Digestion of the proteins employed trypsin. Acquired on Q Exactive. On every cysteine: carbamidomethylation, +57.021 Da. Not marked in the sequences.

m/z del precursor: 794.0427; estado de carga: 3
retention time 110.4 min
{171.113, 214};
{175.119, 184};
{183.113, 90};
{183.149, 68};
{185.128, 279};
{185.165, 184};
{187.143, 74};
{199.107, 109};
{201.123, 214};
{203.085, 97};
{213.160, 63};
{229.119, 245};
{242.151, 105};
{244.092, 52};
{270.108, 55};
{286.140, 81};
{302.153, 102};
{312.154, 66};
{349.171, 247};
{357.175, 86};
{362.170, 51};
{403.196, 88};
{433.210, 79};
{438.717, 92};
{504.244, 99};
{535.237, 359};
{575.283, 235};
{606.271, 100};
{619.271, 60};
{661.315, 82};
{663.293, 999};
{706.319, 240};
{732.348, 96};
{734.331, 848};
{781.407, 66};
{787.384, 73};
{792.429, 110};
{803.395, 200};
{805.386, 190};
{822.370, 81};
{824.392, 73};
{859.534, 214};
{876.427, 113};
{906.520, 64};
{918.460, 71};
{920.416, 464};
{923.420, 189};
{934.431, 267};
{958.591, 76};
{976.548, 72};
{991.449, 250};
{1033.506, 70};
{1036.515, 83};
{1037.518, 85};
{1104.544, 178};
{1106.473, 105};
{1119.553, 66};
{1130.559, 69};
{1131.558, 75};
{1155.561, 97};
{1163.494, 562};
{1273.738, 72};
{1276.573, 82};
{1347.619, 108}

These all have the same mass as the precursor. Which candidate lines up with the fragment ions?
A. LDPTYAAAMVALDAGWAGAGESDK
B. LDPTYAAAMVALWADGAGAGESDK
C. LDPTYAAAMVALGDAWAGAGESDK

C fits best. In terms of matched b and y ions, the counts are 16 for A, 15 for B and 18 for C.

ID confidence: 0.99
Ions assigned:
- 171.11: int VA
- 185.13: int AL
- 199.11: int PT
- 201.12: a2
- 203.09: int AM
- 229.12: b2
- 242.15: int ALG
- 244.09: int GDA
- 286.14: int LGD
- 302.15: int AMV
- 349.17: y3
- 357.18: int ALGD
- 362.17: int PTY
- 433.21: int PTYA
- 504.24: int PTYAA
- 535.24: y5
- 575.28: int PTYAAA
- 606.27: y6
- 661.32: b6
- 663.29: y7
- 732.35: b7
- 734.33: y8
- 803.40: b8
- 920.42: y9
- 934.43: b9
- 991.45: y10
- 1033.51: b10
- 1104.54: b11
- 1106.47: y11
- 1163.49: y12
- 1276.57: y13
- 1347.62: y14